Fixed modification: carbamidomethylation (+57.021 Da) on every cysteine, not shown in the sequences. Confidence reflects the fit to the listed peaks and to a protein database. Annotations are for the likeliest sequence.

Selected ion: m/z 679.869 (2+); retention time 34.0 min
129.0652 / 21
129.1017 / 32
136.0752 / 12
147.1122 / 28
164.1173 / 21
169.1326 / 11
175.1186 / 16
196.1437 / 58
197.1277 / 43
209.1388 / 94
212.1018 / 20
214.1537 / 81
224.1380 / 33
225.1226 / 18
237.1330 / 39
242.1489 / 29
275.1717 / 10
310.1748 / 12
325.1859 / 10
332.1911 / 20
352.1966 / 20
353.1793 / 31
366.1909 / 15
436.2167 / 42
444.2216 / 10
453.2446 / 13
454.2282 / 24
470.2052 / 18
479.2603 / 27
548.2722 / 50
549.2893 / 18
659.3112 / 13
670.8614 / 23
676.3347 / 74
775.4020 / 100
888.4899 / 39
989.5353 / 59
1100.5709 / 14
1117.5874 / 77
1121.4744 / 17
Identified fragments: y1 175.1186, a2 214.1537, b2-H2O 224.1380, b2-NH3 225.1226, b2 242.1489, b3-H2O 352.1966, b3-NH3 353.1793, b4-H2O 453.2446, b4-NH3 454.2282, y5 548.2722, y6-NH3 659.3112, prec-H2O^2+ 670.8614, y6 676.3347, y7 775.4020, y8 888.4899, y9 989.5353, y10-NH3 1100.5709, y10 1117.5874
Interpretation: QIQTLVQGTNTR (0.99)
Modifications: none; Calculated mass: 1357.7314 Da; Bonds covered: 7 of 11; Organism: Mus musculus; Neutral mass: 1357.723 Da; Stretches of unproven order: Q1-I2, G8-T11

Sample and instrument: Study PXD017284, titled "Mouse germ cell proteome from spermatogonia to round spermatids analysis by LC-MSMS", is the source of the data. The sample was taken from Mus musculus. Proteins were subjected to digestion with trypsin. Spectra were acquired by HCD fragmentation; the instrument was Q Exactive HF.